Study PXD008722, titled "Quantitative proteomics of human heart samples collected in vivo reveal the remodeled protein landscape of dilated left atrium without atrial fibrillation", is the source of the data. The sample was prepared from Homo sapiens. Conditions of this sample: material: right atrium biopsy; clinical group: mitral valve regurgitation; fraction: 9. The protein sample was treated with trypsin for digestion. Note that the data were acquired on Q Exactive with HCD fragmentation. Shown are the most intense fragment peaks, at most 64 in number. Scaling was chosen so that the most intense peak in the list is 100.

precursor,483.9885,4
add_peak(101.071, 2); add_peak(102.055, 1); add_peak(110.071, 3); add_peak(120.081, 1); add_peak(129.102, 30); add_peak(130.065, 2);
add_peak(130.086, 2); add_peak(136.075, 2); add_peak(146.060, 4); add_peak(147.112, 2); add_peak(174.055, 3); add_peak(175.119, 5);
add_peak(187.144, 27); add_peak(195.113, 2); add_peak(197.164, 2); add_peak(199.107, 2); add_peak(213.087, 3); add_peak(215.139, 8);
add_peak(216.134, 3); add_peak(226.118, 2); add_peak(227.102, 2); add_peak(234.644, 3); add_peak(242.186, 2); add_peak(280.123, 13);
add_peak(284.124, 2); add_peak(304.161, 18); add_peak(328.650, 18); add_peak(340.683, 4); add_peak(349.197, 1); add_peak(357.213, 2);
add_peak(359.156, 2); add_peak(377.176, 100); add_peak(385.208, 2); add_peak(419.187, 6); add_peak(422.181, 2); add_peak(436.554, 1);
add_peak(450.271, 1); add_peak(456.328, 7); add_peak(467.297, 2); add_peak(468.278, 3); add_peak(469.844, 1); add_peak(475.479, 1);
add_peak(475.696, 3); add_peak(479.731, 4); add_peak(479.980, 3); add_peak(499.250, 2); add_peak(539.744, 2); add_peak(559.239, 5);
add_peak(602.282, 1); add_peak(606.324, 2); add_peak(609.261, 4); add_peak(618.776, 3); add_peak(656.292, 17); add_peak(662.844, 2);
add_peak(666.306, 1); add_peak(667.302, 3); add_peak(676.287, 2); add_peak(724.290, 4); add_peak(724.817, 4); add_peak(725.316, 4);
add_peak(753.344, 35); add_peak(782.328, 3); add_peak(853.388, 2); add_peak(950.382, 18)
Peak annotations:
950.382: y7
304.161: y2
419.187: y3
175.119: y1
340.683: b6-NH3^2+
725.316: y12^2+ iso1
609.261: y4
724.817: y12^2+
479.731: prec-NH3^4+
724.290: y5
618.776: y10^2+
782.328: y13^2+
234.644: b4-NH3^2+
479.980: prec-NH3^4+ iso1
468.278: b4-NH3
475.696: y7^2+
676.287: y11^2+
357.213: int IKD
242.186: b2
539.744: y8^2+
499.250: int PDASK
467.297: b4-H2O
662.844: b12^2+
284.124: int PDA
602.282: y15^3+
349.197: b6^2+
102.055: imm. E
Suggested sequence: KIKDPDASKPEDW(+3.99)DER
Assignment confidence: fairly high
Other contenders: nothing close
Modified residues: oxidation to kynurenine on W13; Mass error: +1.2 ppm; Cleavages seen: 13 of 15; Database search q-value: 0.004; Protein match: Calreticulin (CALR, P27797); Taxon: Homo sapiens